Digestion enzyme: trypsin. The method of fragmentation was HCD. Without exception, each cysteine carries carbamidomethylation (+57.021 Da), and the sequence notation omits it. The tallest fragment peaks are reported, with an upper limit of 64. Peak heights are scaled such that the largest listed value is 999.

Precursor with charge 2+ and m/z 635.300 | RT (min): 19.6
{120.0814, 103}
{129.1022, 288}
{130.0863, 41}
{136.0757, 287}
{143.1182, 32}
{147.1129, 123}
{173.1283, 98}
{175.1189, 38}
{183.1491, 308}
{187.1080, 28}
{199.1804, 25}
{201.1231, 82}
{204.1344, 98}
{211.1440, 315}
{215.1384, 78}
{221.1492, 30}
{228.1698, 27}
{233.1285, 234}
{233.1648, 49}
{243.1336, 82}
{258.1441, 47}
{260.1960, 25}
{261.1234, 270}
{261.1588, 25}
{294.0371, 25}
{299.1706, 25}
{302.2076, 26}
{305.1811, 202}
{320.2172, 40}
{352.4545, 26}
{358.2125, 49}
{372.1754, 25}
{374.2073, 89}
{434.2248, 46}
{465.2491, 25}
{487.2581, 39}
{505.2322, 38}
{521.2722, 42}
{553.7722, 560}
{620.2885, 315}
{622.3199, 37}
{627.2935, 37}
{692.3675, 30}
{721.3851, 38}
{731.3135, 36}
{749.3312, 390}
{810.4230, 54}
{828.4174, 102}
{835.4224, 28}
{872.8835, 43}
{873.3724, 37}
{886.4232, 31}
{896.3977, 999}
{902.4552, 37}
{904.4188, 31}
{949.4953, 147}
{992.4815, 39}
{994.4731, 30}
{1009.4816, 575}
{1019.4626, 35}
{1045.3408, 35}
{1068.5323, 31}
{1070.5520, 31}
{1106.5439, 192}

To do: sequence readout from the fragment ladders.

From precursor m/z 635.300 and charge 2+, the neutral mass comes to 1268.585 Da.

With water plus a proton (19.018) as the starting point, the y ladder from the C-terminus reads:
y1 147.1129: +128.0951 = K
y2 204.1344: +57.0215 = G
y3 305.1811: +101.0467 = T
y4 434.2248: +129.0437 = E
y(n) 620.2885: +186.0637 = a gap consistent with W, or A + D, or E + G
y(n) 749.3312: +129.0427 = E
y(n) 896.3977: +147.0665 = F
y(n) 1009.4816: +113.0839 = L/I
y(n) 1106.5439: +97.0623 = P
How far from the last y ion to MH+? 163.05 = Y

b series, N-terminal residue first, counted from a proton (1.007):
b2 261.1234: +260.1161 = a gap consistent with L/I + M(+15.99), or P + Y
b3 374.2073: +113.0839 = L/I
b4 521.2722: +147.0649 = F

Putting the steps together: YPLFE(186.0637 Da)ETGK. This is not a full sequence. Any L could be I.

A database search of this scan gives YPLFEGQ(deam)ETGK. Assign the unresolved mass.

186.0637: GQ(deam), 186.064 by calculation
Total: 1268.592 Da calculated, 1268.585 Da from the precursor.

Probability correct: 90%
Interpreted peaks:
y1 147.1129
y2 204.1344
y3 305.1811
y4 434.2248
y6 620.2885
y7 749.3312
y8 896.3977
y9 1009.4816
y10 1106.5439
y10 2+ 553.7722
b2 261.1234
b3 374.2073
b4 521.2722
y1-H2O 129.1022
y1-NH3 130.0863
y2-NH3 187.1080
y7-H2O 731.3135
a2 233.1285
internal PL-CO 183.1491
internal PL 211.1440
internal LF-CO 233.1648
internal LF 261.1588
internal PLF 358.2125
internal PLFE 487.2581
imm(F) 120.0814
imm(Y) 136.0757